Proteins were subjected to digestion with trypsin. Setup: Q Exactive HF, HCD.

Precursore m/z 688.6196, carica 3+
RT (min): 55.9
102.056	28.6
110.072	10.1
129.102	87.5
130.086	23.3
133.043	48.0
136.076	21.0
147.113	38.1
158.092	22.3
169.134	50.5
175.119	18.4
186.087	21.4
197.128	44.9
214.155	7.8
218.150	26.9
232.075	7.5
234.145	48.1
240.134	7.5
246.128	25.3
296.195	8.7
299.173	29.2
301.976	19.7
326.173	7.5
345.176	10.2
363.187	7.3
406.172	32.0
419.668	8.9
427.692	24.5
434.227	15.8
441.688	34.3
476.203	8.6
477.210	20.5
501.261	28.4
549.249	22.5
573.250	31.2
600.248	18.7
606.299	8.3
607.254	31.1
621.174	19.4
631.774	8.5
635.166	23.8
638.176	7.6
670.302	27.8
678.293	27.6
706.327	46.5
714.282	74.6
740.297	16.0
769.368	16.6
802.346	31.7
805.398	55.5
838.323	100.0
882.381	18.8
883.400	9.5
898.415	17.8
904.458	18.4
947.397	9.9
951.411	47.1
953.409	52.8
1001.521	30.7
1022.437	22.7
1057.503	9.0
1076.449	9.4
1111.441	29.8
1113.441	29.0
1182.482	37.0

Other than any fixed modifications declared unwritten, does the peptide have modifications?
Affirmative: carbamidomethylation on C10 and carbamidomethylation on C12.

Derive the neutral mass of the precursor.
2062.837 Da, which is the difference m/z − 1.00728 multiplied by 3.

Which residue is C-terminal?
Lysine (K).

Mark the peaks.
147.113 (y1); 218.150 (y2); 434.227 (y4); 549.249 (y5); 678.293 (y6); 838.323 (y7); 419.668 (y7++); 951.411 (y8); 476.203 (y8++); 1111.441 (y9); 1182.482 (y10); 600.248 (b5); 714.282 (b6); 406.172 (b7++); 882.381 (b8); 441.688 (b8++); 953.409 (b9); 477.210 (b9++); 1113.441 (b10); 129.102 (y1-H2O); 130.086 (y1-NH3); 240.134 (int. PAA); 102.056 (immonium E); 110.072 (immonium H); 133.043 (immonium C(cam))

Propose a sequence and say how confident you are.
GEFHENPAAC(cam)IC(cam)EDTDAK
Est. probability: 99%

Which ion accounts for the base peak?
For m/z 838.323, the assignment is y7: the last 7 residues (CEDTDAK), charge 1+.

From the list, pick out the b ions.
b5, b6, b7, b8, b9 and b10.

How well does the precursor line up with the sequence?
Error in ppm: +0.4 (calculated m/z 688.6193).